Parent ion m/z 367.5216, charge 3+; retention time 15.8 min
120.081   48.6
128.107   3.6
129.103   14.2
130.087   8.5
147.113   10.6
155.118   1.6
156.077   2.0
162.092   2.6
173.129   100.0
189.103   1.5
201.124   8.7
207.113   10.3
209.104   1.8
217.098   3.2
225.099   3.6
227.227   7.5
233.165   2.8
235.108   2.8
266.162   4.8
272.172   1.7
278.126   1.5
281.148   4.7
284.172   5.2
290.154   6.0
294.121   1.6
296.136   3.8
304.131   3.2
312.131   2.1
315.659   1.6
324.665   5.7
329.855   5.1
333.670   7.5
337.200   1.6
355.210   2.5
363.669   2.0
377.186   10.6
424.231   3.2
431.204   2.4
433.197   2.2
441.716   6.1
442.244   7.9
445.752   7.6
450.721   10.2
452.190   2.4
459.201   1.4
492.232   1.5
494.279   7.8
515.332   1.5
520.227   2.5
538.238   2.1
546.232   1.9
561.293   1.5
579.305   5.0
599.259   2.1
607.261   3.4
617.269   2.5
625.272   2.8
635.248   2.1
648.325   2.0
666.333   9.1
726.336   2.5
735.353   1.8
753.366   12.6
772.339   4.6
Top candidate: SLFSSHSAHK (0.99)
Modifications: none | Molecular formula: C48H73N15O15 | Intensity explained: 80% | Bond coverage: 8 of 9 | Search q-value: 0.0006 | Stretches of unproven order: S1-L2
Fragment matches:
ion	m/z
imm(F)	120.08
y1-H2O	129.10
y1-NH3	130.09
y1	147.11
a2	173.13
b2	201.12
internal FS-CO	207.11
internal AH	209.10
internal FS-H2O	217.10
internal SH	225.10
internal FS	235.11
y2-H2O	266.16
internal HSA-H2O	278.13
y5-H2O(2+)	281.15
y2	284.17
y5(2+)	290.15
internal SSH-H2O	294.12
internal HSA	296.14
internal SSH	312.13
y6-H2O(2+)	324.67
y6(2+)	333.67
y3-H2O	337.20
y3	355.21
y7(2+)	377.19
y4-H2O	424.23
internal HSAH	433.20
y8-H2O(2+)	441.72
y4	442.24
y8(2+)	450.72
internal FSSH	459.20
y5-H2O	561.29
y5	579.31
y6-H2O	648.33
y6	666.33
y7-H2O	735.35
y7	753.37

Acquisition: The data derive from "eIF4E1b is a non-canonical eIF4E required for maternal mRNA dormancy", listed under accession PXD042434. The origin of the sample is Danio rerio. Protein cleavage by trypsin. Fragmentation by HCD.